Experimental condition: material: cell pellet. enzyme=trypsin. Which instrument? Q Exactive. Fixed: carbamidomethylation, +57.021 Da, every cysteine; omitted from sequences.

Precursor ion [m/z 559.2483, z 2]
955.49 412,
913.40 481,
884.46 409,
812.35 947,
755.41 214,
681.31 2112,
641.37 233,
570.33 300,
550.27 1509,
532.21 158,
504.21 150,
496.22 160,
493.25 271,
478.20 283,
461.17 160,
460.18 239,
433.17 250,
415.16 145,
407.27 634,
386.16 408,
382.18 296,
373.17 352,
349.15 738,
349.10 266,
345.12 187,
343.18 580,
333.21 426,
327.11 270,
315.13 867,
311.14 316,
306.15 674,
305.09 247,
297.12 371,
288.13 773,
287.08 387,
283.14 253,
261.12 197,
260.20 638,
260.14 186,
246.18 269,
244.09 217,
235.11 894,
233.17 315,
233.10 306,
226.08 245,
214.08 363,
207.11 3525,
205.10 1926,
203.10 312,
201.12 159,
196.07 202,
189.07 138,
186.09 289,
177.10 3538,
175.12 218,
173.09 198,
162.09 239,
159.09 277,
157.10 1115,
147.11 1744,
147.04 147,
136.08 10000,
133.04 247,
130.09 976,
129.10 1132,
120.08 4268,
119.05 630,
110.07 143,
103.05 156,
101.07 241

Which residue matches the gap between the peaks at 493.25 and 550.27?
Taking the difference yields 57.02, in agreement with glycine (G), residue mass 57.02.

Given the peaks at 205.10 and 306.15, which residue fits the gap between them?
Gap: 101.05 | Match: threonine (T) | Residue mass: 101.05

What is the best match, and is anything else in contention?
GFTMMGCSVK
Chance of being right: 99%

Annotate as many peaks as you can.
- y1, 147.11
- y2, 246.18
- y3, 333.21
- y4, 493.25
- y5, 550.27
- y6, 681.31
- y7, 812.35
- y8, 913.40
- b2, 205.10
- b3, 306.15
- y1-H2O, 129.10
- y1-NH3, 130.09
- b3-H2O, 288.13
- a2, 177.10
- internal-GCS-H2O, 287.08
- internal-GCS, 305.09
- internal-MGC, 349.10
- imm(F), 120.08
- imm(C(cam)), 133.04
Likely also present: YAENAYFIK/2 at m/z 559.78, with b2 235.11, y2 260.20, y3 407.27, b4 478.20, y4 570.33, y5 641.37, y6 755.41, y8 955.49